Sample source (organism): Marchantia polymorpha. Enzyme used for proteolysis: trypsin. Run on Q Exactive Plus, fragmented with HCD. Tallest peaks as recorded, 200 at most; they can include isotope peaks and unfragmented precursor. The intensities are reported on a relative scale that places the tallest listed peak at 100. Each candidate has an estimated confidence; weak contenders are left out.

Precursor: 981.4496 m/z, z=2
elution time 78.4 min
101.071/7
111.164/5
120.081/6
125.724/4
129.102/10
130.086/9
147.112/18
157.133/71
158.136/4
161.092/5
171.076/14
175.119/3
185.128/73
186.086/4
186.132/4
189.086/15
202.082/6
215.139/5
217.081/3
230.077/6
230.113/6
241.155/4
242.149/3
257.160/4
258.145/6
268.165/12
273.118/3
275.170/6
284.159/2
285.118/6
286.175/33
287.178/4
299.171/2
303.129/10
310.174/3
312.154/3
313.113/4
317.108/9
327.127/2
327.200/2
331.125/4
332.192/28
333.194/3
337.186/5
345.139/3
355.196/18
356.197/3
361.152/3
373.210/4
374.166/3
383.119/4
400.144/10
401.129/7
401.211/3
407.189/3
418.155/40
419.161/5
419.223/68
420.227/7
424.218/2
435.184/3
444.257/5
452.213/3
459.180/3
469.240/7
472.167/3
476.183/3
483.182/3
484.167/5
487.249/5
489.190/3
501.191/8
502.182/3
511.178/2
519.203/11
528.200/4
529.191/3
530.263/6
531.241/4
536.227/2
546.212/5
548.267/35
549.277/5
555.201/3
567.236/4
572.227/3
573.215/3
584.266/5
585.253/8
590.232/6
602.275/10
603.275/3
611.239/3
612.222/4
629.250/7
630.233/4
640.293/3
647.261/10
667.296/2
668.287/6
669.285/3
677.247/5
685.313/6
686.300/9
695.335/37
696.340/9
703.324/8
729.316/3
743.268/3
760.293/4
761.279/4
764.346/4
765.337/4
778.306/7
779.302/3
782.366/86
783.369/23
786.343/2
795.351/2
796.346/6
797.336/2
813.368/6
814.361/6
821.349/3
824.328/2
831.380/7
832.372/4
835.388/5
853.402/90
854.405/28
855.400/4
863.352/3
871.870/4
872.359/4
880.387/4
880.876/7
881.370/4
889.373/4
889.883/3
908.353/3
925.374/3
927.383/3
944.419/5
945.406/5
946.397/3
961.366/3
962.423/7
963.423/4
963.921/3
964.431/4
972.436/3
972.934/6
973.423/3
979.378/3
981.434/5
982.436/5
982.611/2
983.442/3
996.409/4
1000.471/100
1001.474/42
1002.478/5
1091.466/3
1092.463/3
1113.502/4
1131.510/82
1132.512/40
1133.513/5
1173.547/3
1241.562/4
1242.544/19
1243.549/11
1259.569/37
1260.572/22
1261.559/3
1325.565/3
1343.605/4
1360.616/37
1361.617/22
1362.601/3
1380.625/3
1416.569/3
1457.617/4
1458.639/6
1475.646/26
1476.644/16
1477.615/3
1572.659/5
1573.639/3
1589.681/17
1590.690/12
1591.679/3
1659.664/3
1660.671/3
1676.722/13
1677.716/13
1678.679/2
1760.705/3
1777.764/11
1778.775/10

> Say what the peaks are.
y1 +K at 147.112; y2 +Q at 275.170; y3 +G at 332.192; y4 +S at 419.223; y5 +E at 548.267; y6 +F at 695.335; y7 +S at 782.366; y8 +A at 853.402; y9 +F at 1000.471; y10 +M at 1131.510; y11 +Q at 1259.569; y12 +T at 1360.616; y13 +D at 1475.646; y14 +N at 1589.681; y14++ at 795.351; y15 +S at 1676.722; y16 +T at 1777.764; b2 +AI at 185.128; b3 +T at 286.175; b4 +S at 373.210; b5 +N at 487.249; b6 +D at 602.275; b7 +T at 703.324; b8 +Q at 831.380; b9 +M at 962.423; y1-H2O at 129.102; y1-NH3 at 130.086; y2-H2O at 257.160; y2-NH3 at 258.145; y4-H2O at 401.211; y5-NH3 at 531.241; y7-NH3 at 765.337; y8-H2O at 835.388; y10-H2O at 1113.502; y11-H2O at 1241.562; y11-NH3 at 1242.544; y13-H2O++ at 729.316; y14-NH3 at 1572.659; y14-H2O++ at 786.343; y16-H2O++ at 880.387; y16-NH3++ at 880.876; b3-H2O at 268.165; b4-H2O at 355.196; b5-H2O at 469.240; b6-H2O at 584.266; b6-NH3 at 585.253; b7-H2O at 685.313; b7-NH3 at 686.300; b8-H2O at 813.368; b8-NH3 at 814.361; b9-H2O at 944.419; b10-NH3 at 1092.463; a2 at 157.133; precursor-H2O++ at 972.436; precursor-NH3++ at 972.934; int(TS-CO) at 161.092; int(TS-H2O) at 171.076; int(GQ) at 186.086; int(TS) at 189.086; int(SN) at 202.082; int(IT) at 215.139; int(DT) at 217.081; int(ND) at 230.077; int(TQ) at 230.113; int(SGQ) at 273.118; int(TSN-H2O) at 285.118; int(TSN) at 303.129; int(NDT-H2O) at 313.113; int(SND) at 317.108; int(DTQ-H2O) at 327.127; int(NDT) at 331.125; int(DTQ) at 345.139; int(TQM) at 361.152; int(TSND) at 418.155; int(ASFE) at 435.184; int(NDTQ) at 459.180; int(DTQM) at 476.183; imm. Q at 101.071; imm. F at 120.081; a2 iso1 at 158.136; b2 iso1 at 186.132; b3 iso1 at 287.178; y3 iso1 at 333.194; b4-H2O iso1 at 356.197; int(TSND) iso1 at 419.161; y4 iso1 at 420.227; b6 iso1 at 603.275; y6 iso1 at 696.340; y7 iso1 at 783.369; y8 iso1 at 854.405; y16-NH3++ iso1 at 881.370; b9 iso1 at 963.423; b9 iso2 at 964.431; y9 iso1 at 1001.474; y9 iso2 at 1002.478; y10 iso1 at 1132.512; y10 iso2 at 1133.513; y11-NH3 iso1 at 1243.549; y11 iso1 at 1260.572; y12 iso1 at 1361.617; y13 iso1 at 1476.644; y14 iso1 at 1590.690; y14 iso2 at 1591.679; y15 iso1 at 1677.716; y16 iso1 at 1778.775

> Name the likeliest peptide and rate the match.
#1 AITSNDTQMFASFESGQK [confident]

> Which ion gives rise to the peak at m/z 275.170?
m/z 275.170 is identified as y2, representing the last 2 residues (QK), charge 1+.

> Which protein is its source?
BTB domain-containing protein (AXG93_3005s1200, A0A176WM81), residues 231 to 248; the same sequence is also encoded elsewhere (other genes: 1).

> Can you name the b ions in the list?
b2, b3, b4, b5, b6, b7, b8 and b9.